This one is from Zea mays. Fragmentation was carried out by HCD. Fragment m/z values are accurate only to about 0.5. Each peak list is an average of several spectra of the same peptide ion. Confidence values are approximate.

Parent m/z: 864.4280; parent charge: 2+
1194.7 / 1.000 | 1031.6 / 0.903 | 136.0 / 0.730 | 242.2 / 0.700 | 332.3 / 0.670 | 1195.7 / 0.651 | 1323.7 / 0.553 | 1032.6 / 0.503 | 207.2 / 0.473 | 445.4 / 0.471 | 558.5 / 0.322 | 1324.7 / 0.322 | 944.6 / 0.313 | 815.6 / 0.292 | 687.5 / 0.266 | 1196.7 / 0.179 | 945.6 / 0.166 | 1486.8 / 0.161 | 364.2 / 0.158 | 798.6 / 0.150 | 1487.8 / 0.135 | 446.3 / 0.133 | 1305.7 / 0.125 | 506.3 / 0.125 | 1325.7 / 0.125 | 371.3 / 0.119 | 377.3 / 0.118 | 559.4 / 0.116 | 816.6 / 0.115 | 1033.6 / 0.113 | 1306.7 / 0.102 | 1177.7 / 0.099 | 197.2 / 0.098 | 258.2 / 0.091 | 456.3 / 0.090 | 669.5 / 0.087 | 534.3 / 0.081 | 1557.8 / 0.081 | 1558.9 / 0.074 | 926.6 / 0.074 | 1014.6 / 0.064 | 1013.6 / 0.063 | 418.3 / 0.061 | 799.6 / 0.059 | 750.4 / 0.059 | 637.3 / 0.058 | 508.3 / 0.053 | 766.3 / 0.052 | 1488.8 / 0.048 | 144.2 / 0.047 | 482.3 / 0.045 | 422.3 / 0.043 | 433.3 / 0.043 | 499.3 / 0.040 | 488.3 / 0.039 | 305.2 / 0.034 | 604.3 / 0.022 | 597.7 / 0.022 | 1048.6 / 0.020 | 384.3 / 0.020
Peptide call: GIAYEYSEQELLGGAK
Conf.: 0.99
Mods: none
Order taken from the database: G1-I2, G13-K16
Peak annotations: y11 (1194.7); y10 (1031.6); Imm-Y (136.0); b3 (242.2); y4 (332.3); y11 M+1 (1195.7); y12 (1323.7); y10 M+1 (1032.6); y5 (445.4); y6 (558.5); y12 M+1 (1324.7); y9 (944.6); y8 (815.6); y7 (687.5); y9 M+1 (945.6); y13 (1486.8); y8-NH3 (798.6); y13 M+1 (1487.8); y5 M+1 (446.3); y12-H2O (1305.7); a5 (506.3); a4 (377.3); y6 M+1 (559.4); y8 M+1 (816.6); y11-NH3 (1177.7); y3-NH3 (258.2); y7-H2O or a6 (669.5); b5 (534.3); y14 (1557.8); y14 M+1 (1558.9); y9-H2O (926.6); y10-NH3 (1014.6); y8-NH3 M+1 (799.6); b7-H2O (766.3)